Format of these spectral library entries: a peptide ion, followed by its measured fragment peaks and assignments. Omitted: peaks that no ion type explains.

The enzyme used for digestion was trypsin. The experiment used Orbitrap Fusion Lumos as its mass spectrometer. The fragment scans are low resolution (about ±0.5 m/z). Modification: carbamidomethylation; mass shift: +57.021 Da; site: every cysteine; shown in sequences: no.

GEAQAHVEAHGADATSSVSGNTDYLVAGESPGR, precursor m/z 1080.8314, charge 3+
416.19 16 y4
544.35 12 b11++
594.32 11 b6
602.32 28 y6
637.47 33 b13++
672.76 11 b14++
673.37 67 y7
693.50 16 b7 or b22+++
723.47 15 b15++
758.15 15 b16-H2O++
772.44 35 y8
801.57 38 b17-H2O++
822.44 10 b8
851.02 23 b18-H2O++ or b26-H2O+++
885.54 25 y9
893.43 16 b9
903.67 14 b19++
1030.53 21 b10
1048.60 36 y10
1097.23 16 b23++ or y23-H2O++
1158.62 10 b12
1163.67 34 y11
1178.86 12 b24++
1264.68 29 y12
1273.62 18 b13
1344.69 13 b14
1378.70 17 y13
1435.80 44 y14
1504.79 14 y15-H2O
1522.77 100 y15
1621.88 18 y16
1708.84 18 y17
1795.92 17 y18
Confidence: secure